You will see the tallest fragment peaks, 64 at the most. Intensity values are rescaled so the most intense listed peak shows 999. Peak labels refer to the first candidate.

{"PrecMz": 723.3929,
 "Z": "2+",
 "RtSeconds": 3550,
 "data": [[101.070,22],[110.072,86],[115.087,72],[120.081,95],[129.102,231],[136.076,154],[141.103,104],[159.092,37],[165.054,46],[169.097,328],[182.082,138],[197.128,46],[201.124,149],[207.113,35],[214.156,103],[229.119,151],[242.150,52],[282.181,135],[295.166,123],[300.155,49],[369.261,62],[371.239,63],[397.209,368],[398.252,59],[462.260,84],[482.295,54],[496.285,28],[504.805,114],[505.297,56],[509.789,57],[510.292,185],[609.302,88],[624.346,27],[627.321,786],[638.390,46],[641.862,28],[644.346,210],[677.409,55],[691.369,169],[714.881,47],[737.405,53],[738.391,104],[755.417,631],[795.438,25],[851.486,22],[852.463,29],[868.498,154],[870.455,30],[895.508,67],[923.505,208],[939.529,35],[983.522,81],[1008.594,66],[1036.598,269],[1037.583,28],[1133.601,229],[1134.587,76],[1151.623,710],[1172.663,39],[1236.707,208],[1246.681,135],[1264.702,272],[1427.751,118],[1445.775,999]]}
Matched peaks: 182.082 is y1 +Y; 295.166 is y2 +L; 691.369 is y6; 242.150 is b2 +QI; 398.252 is b3 +R; 627.321 is b6 +GGD; 755.417 is b7 +K; 852.463 is b8 +P; 923.505 is b9 +A; 462.260 is b9++; 1036.598 is b10 +L; 1151.623 is b11 +D; 1264.702 is b12 +L; 737.405 is b7-H2O; 738.391 is b7-NH3; 509.789 is b10-H2O++; 510.292 is b10-NH3++; 1133.601 is b11-H2O; 1134.587 is b11-NH3; 1246.681 is b12-H2O; 624.346 is b12-NH3++; 101.070 is a1; 214.156 is a2; 895.508 is a9; 1008.594 is a10; 1236.707 is a12; 714.881 is prec-NH3++; 1445.775 is prec; 141.103 is int. PA-CO; 169.097 is int. PA; 201.124 is int. LD-CO; 229.119 is int. LD; 282.181 is int. PAL; 300.155 is int. ALD; 397.209 is int. PALD; 136.076 is Imm-Y
Leading candidate: QIRGGDKPALDLY (0.99)
Calculated monoisotopic mass: 1444.7674 Da
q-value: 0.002
Protein: Phosphorylase b kinase regulatory subunit beta (PHKB, Q93100)
Protein's organism: Homo sapiens
Order not fixed by the main ion series: Q1-I2, G4-D6

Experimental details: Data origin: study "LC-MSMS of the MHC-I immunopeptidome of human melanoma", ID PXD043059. Sample species: Homo sapiens. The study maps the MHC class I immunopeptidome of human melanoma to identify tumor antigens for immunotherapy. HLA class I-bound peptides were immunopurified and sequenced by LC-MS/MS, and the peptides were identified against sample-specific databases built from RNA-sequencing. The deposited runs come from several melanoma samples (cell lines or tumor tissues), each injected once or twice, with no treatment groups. The sample: extract: MHC class I immunoprecipitated peptides. Protease: none. Spectrometer: orbitrap.